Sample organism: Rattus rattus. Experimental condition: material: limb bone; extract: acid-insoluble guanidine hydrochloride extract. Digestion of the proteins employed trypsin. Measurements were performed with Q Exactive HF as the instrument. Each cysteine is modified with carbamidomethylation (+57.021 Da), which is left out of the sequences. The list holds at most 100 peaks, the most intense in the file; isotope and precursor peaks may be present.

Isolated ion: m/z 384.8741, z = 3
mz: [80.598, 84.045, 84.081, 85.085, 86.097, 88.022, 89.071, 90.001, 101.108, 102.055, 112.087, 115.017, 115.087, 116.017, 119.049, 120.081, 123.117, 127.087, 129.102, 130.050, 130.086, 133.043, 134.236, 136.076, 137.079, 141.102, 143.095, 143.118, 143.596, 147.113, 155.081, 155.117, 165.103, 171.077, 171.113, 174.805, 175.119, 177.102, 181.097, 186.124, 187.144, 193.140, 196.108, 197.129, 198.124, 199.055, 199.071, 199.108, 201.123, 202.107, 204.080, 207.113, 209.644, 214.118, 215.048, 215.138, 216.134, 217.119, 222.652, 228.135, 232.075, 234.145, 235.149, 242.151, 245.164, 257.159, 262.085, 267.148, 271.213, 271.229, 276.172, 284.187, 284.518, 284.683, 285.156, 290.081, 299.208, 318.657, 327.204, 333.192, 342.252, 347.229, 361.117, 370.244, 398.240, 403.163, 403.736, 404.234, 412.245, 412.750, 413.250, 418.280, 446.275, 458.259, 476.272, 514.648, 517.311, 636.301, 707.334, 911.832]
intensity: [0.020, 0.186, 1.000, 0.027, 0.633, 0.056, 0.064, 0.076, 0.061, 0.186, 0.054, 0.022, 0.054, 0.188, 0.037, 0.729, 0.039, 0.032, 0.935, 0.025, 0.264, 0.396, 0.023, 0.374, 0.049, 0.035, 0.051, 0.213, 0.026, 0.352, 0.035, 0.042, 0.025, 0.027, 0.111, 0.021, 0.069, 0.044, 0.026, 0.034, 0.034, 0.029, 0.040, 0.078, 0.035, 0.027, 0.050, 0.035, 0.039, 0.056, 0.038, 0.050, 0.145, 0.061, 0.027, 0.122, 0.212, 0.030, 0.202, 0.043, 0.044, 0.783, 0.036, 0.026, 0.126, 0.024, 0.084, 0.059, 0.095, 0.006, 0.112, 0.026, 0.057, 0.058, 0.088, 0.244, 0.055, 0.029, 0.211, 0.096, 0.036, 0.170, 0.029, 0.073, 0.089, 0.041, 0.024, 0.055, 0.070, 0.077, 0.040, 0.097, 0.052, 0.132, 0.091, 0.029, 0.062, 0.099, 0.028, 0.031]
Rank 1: FKGIACEISK (99%)
Modifications: only the fixed ones
Formula: C51H85N13O15S
Calculated monoisotopic mass: 1151.6009 Da
Matched intensity: 61%
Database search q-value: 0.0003
From protein: Complement component C9 (C9, Q62930)
Location: 543-552
Measured neutral mass: 1151.600 Da
Annotated peaks: immonium E-H2O = 84.045, immonium K-NH3 = 84.081, immonium K-NH3 iso1 = 85.085, immonium L/I = 86.097, immonium K = 101.108, immonium E = 102.055, immonium F = 120.081, y1-H2O = 129.102, y1-NH3 = 130.086, immonium C(cam) = 133.043, y1 = 147.113, y2-H2O = 216.134, y2-NH3 = 217.119, y2 = 234.145, y2 iso1 = 235.149, int GIA = 242.151, b2 = 276.172, int KGI = 299.208, y5++ = 318.657, b3 = 333.192, y3 = 347.229, int ACE = 361.117, int KGIA = 370.244, int CEI = 403.163, a4 = 418.280, b4 = 446.275, y4-H2O = 458.259, y4 = 476.272, b5 = 517.311, y5 = 636.301, y6 = 707.334